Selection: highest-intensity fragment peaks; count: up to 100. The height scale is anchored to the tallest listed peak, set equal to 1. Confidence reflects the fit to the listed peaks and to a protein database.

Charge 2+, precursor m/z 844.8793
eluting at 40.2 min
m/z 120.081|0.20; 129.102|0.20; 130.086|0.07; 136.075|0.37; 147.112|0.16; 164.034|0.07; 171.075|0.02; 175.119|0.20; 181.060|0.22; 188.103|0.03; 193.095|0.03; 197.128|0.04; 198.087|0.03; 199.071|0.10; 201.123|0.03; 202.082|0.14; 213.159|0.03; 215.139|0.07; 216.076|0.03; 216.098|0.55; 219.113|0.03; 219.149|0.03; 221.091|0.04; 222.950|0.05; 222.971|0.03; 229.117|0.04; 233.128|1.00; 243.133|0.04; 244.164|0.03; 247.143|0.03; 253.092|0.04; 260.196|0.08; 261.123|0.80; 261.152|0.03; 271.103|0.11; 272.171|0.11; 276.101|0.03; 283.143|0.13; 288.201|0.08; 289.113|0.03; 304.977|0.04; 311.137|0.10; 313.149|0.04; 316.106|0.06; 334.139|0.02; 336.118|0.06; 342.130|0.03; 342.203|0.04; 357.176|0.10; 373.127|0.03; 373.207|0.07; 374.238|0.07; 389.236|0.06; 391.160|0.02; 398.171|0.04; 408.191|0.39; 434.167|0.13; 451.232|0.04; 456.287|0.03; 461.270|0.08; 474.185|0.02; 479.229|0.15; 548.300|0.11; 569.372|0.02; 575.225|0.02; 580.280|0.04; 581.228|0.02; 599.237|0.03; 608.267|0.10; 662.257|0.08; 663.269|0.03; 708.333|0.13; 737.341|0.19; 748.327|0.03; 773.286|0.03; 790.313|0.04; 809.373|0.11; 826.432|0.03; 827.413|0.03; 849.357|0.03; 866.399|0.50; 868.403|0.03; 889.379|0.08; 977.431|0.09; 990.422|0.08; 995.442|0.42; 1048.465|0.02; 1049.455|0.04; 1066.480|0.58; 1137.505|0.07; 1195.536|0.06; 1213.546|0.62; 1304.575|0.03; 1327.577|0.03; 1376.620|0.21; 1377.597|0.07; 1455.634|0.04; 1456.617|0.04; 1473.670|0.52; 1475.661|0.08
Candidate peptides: {"SQPYFAEGTC(+57.02)SSNLK": 0.99}
Protein's organism: Mus musculus | Residues whose order the peaks leave open: S1-Q2
Annotated peaks: PY-CO internal = 233.128; PY internal = 261.123; y11 = 1213.546; y10 = 1066.480; b2 = 216.098; y13 = 1473.670; y8 = 866.399; y9 = 995.442; PYF internal = 408.191; imm. Y = 136.075; y12 = 1376.620; imm. F = 120.081; y1-H2O = 129.102; y13++ = 737.341; y1 = 147.112; PYFA internal = 479.229; SN internal = 202.082; YF-CO internal = 283.143; y6 = 708.333; SSN-H2O internal = 271.103; y5 = 548.300; y7 = 809.373; YF internal = 311.137; PYFAE internal = 608.267; b2-NH3 = 199.071; y9-H2O = 977.431; y2 = 260.196; y4 = 461.270; y1-NH3 = 130.086; y3 = 374.238; y11-H2O = 1195.536; b3 = 313.149; y10-NH3 = 1049.455; FA internal = 219.113; SSN internal = 289.113; b2-H2O = 198.087; a2 = 188.103; y10-H2O = 1048.465

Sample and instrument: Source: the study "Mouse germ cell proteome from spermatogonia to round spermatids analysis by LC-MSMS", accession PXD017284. The material is from Mus musculus. Recorded for this sample: material: male germ cells; time: round spermatids; fraction: fraction 1. The digesting enzyme was trypsin. Note that the data were acquired on Q Exactive HF with HCD fragmentation.